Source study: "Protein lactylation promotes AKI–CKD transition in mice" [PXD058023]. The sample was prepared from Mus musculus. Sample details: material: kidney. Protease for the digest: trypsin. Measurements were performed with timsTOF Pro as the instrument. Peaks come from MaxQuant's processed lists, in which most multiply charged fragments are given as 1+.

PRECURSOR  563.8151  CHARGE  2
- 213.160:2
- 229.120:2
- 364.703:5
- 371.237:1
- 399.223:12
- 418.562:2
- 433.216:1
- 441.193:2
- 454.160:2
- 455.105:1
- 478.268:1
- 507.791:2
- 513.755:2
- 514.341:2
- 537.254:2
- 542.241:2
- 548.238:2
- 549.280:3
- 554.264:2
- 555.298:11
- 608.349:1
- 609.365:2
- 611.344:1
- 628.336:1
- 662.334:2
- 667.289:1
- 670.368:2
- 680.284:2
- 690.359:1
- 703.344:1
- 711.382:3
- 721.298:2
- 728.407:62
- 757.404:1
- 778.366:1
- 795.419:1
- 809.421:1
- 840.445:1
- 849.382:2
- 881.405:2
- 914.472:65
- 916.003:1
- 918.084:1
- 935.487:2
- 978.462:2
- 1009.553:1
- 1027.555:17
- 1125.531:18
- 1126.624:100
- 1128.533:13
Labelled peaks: 213.160 -> b2 | 364.703 -> y5(2+) | 399.223 -> b4 | 478.268 -> b5-H2O | 555.298 -> parent-NH3(2+) | 711.382 -> y5-NH3 | 728.407 -> y5 | 914.472 -> y7 | 935.487 -> b8-NH3 | 1009.553 -> y8-H2O | 1027.555 -> y8 | 1126.624 -> parent
Proposed peptide: VLGEPK(hib)QNR
Confidence: weak
Measured neutral mass: 1125.616 Da